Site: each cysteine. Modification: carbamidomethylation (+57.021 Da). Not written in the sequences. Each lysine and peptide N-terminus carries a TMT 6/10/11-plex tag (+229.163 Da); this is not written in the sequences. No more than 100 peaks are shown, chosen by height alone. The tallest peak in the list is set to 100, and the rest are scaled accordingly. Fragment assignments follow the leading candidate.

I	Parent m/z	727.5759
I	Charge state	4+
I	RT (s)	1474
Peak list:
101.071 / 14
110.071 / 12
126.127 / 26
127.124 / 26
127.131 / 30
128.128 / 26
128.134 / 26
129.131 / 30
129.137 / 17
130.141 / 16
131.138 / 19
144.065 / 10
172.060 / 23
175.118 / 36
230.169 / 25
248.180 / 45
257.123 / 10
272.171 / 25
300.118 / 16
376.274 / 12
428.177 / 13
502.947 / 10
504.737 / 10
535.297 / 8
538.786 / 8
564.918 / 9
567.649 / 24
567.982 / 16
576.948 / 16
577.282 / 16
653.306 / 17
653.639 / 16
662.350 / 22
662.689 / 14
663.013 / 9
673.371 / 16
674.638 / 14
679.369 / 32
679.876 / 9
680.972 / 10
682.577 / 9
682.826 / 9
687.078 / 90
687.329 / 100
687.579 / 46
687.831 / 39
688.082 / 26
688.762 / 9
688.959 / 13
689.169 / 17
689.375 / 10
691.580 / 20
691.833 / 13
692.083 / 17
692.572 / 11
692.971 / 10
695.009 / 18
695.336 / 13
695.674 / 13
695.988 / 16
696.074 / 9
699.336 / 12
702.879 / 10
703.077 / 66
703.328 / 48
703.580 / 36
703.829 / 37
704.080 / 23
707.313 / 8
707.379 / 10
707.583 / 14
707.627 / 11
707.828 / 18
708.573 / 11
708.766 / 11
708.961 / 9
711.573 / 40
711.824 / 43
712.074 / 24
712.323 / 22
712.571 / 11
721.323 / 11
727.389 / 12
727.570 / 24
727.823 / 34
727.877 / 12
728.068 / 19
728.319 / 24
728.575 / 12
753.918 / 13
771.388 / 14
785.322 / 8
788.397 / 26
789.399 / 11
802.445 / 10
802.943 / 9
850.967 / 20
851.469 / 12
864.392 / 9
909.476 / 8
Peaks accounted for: Q immonium at 101.071, reporter at 126.127, reporter at 127.124, reporter at 127.131, reporter at 128.128, reporter at 128.134, reporter at 129.131, reporter at 129.137, reporter at 130.141, reporter at 131.138, y1 at 175.118, cleaved tag at 230.169, b4 at 673.371, prec-H3PO4(4+) at 703.077, prec-H3PO4(4+)+i at 703.328, prec-H3PO4(4+)+2i at 703.580, prec-H3PO4(4+)+3i at 703.829, prec-CH4SO(4+) at 711.573, b10-H2O(2+) at 711.824, b10-H2O(2+)+i at 712.323, y7-CH4SO at 721.323, prec(4+) at 727.570, prec(4+)+i at 727.823, prec(4+)+2i at 728.068, prec(4+)+3i at 728.319, y7 at 785.322, b5 at 788.397, b5+i at 789.399
Interpretation: NTLDDTLDRS(ph)DRDAPQGGM(ox)YGER, probability 75%; alternatively NTLDDTLDRSDRDAPQGGM(ox)Y(ph)GER, probability 10%
Source protein: Catenin delta-1 isoform X1 (ctnnd1, A0A8M9Q686); Observed mass: 2906.274 Da

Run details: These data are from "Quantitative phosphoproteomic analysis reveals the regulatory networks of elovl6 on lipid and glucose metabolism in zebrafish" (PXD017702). The sample comes from Danio rerio. Enzyme used for proteolysis: trypsin. For these measurements the instrument was Q Exactive Plus and fragmentation was done by HCD.